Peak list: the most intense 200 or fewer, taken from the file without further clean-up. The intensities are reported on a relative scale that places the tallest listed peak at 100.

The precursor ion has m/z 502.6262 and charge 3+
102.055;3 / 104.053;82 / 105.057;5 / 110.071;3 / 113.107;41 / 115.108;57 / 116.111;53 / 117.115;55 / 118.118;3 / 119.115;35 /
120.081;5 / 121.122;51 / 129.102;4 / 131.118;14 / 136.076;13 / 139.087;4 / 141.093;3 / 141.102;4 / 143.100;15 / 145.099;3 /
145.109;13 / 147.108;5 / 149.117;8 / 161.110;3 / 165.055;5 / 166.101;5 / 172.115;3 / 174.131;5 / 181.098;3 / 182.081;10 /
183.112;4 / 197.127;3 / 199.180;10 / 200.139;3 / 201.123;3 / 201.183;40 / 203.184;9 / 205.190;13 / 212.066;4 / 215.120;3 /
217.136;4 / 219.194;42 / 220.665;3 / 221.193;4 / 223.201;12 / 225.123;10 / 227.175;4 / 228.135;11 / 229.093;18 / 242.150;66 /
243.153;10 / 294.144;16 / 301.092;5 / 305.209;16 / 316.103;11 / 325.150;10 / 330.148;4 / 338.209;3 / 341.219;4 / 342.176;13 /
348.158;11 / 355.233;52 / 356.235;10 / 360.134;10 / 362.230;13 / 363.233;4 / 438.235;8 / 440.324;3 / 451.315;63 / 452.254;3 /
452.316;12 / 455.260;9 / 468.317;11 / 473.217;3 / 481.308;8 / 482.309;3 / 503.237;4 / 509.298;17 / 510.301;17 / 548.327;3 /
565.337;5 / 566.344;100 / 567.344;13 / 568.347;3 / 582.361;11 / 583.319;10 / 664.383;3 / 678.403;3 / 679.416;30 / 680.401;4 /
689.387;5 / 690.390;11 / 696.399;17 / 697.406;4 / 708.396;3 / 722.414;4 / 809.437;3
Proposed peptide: IQLINNMLDK[+304.2054] (very high)
Mods: an iTRAQ 8-plex tag on K10 | Elemental formula: C59[13C]7H116N17[15N]O19S | Theoretical neutral mass: 1504.8590 Da | Precursor error: -1.5 ppm | Intensity explained: 63% | Bond coverage: 7 of 9 | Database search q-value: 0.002 | Stretches of unproven order: I1-Q2, M7-L8
Marked peaks: 104.05 [imm M]; 105.06 [imm M M+1]; 113.11 [reporter]; 115.11 [reporter]; 116.11 [reporter]; 117.12 [reporter]; 118.12 [reporter]; 119.12 [reporter]; 121.12 [reporter]; 199.18 [LI-CO internal]; 200.14 [IN-CO internal]; 225.12 [b2-NH3+]; 227.18 [LI internal]; 228.14 [IN internal]; 229.09 [NN internal]; 242.15 [b2+]; 243.15 [b2+ M+1]; 338.21 [b3-NH3+]; 341.22 [LIN internal]; 342.18 [INN internal]; 355.23 [b3+]; 356.24 [b3+ M+1]; 360.13 [NNM internal]; 440.32 [a4+]; 451.32 [y1+]; 452.32 [y1+ M+1]; 455.26 [LINN internal]; 468.32 [b4+]; 473.22 [INNM internal]; 548.33 [y2-H2O+]; 565.34 [b5-NH3+]; 566.34 [y2+]; 567.34 [y2+ M+1]; 568.35 [y2+ M+2]; 582.36 [b5+]; 696.40 [b6+]; 697.41 [b6+ M+1]; 809.44 [b7-H2O+]

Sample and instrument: The peptides come from proteins digested with trypsin. Data were collected on Q Exactive.